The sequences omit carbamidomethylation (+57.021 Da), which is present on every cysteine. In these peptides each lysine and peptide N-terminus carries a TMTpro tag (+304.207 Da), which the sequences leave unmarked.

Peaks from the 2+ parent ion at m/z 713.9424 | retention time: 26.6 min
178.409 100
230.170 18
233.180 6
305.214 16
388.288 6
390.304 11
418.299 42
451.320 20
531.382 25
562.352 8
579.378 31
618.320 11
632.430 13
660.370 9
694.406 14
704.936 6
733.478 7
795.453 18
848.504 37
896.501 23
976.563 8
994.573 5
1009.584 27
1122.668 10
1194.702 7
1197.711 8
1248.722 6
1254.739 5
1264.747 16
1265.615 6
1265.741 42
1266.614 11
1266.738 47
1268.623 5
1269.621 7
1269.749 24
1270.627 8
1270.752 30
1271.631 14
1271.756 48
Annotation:
y1 451.320
y2 579.378
y3 694.406
y4 795.453
y5 896.501
y6 1009.584
b1 418.299
b2 531.382
b3 632.430
b4 733.478
b5 848.504
b6 976.563
y2-NH3 562.352
a1 390.304
precursor-H2O^2 704.936
intact tag 305.214
Peptide: LLTTDQK
How sure: confident, 99%
Precursor mass error: +1.0 ppm; Bond coverage: 6 of 6

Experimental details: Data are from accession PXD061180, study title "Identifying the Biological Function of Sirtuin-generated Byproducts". The biological material was derived from Homo sapiens. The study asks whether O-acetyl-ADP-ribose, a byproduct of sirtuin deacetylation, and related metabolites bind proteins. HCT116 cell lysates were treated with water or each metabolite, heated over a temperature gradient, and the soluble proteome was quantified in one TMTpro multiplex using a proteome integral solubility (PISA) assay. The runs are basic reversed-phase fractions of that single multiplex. The sample: strain: HCT116; material: cell lysate; extract: soluble fraction after 48-58 °C heat gradient; multiplexed treatments: water control, O-acetyl-ADP-ribose, ADP-ribose, nicotinamide, NAD, AMP (1 mM each). Digestion: trypsin. MS/MS on Orbitrap Fusion Lumos, fragmentation by HCD.